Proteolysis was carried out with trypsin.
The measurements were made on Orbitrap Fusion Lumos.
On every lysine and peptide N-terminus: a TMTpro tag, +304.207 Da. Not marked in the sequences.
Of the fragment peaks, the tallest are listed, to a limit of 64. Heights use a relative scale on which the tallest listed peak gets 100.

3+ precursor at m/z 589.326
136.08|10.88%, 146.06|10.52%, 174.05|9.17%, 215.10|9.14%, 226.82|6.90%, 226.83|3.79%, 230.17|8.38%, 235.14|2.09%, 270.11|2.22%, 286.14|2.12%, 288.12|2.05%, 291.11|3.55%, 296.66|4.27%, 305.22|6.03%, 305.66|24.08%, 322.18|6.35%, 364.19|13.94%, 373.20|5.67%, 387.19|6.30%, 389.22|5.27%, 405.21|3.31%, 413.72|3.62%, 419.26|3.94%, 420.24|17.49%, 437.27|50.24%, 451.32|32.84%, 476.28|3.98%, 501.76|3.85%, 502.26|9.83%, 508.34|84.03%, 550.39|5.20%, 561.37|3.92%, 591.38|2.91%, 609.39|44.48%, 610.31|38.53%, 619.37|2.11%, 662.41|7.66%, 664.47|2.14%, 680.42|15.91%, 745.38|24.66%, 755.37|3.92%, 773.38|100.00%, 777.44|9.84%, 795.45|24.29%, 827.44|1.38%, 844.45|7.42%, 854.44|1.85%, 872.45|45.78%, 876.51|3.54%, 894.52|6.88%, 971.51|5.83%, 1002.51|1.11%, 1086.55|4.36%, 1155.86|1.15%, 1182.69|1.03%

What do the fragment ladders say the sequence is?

With a charge of 3+, the precursor at m/z 589.326 amounts to 1764.956 Da as a neutral molecule.

Take water plus a proton (19.018) as the start and read the y series from the C-terminus:
y1 451.32: +432.30 = K(+304.21)
y2 508.34: +57.02 = G
y3 609.39: +101.05 = T
y4 680.42: +71.03 = A
y5 795.45: +115.03 = D
y6 894.52: +99.07 = V
Last y -> MH+ (whole peptide): 871.44 = a stretch that the mass alone does not identify

b fragments, read from the N-terminus, starting with one proton (1.007):
b1 420.24: +419.23 = D with the terminal +304.21
b2 610.31: +190.07 = W(+3.99)
b3 773.38: +163.07 = Y
b4 872.45: +99.07 = V
b5 971.51: +99.06 = V
b6 1086.55: +115.04 = D

The matched peptide reads DW(kyn)YVVDATGK and has a calculated mass of 1764.954 Da.

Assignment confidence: fairly confident
Fragment ions:
* 451.32 = y1+
* 508.34 = y2+
* 609.39 = y3+
* 680.42 = y4+
* 795.45 = y5+
* 894.52 = y6+
* 420.24 = b1+
* 610.31 = b2+
* 773.38 = b3+
* 872.45 = b4+
* 971.51 = b5+
* 1086.55 = b6+
* 591.38 = y3-H2O+
* 662.41 = y4-H2O+
* 777.44 = y5-H2O+
* 389.22 = y5-H2O++
* 876.51 = y6-H2O+
* 755.37 = b3-H2O+
* 854.44 = b4-H2O+
* 745.38 = a3+
* 844.45 = a4+
* 215.10 = internal VD
* 270.11 = internal DAT-H2O
* 286.14 = internal VDA
* 288.12 = internal DAT
* 136.08 = imm(Y)
* 305.22 = tag ion